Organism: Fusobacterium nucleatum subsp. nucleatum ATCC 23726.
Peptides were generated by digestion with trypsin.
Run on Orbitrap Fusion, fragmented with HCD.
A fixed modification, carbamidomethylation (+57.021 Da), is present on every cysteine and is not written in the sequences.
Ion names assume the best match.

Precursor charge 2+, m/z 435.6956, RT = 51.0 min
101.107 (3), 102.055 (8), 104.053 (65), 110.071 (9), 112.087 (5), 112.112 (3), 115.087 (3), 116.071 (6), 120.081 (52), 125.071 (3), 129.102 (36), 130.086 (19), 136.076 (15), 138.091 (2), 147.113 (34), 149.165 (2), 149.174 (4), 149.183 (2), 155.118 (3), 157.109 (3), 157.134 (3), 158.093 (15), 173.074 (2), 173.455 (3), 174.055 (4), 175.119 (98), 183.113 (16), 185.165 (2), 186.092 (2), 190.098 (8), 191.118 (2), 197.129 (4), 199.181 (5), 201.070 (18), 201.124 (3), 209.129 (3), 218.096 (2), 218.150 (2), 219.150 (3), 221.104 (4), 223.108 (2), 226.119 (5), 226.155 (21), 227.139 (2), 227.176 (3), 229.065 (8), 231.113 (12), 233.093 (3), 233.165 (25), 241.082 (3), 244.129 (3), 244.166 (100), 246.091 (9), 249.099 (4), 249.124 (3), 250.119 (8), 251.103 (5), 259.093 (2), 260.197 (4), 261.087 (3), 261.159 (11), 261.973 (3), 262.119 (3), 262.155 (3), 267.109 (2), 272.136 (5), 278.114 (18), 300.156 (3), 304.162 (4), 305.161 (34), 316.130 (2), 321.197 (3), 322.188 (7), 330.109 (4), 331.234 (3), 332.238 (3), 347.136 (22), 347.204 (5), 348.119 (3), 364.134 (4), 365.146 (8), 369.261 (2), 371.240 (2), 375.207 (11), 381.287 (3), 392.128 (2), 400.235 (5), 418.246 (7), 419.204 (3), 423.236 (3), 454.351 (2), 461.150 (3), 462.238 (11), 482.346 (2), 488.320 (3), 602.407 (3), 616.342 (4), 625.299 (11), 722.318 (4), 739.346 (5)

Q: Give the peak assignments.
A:
244.17: y2
104.05: imm M
129.10: y1-H2O
147.11: y1
347.14: internal-NYS-H2O
226.16: y2-H2O
130.09: y1-NH3
136.08: imm Y
625.30: y5
375.21: y3
462.24: y4
246.09: b2
365.15: internal-NYS
229.07: b2-NH3
739.35: y6
722.32: y6-NH3
101.11: imm K
392.13: b3-NH3
218.10: a2
227.14: y2-NH3
223.11: y4-NH3++

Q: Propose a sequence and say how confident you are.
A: MNYSMPK, probability 99%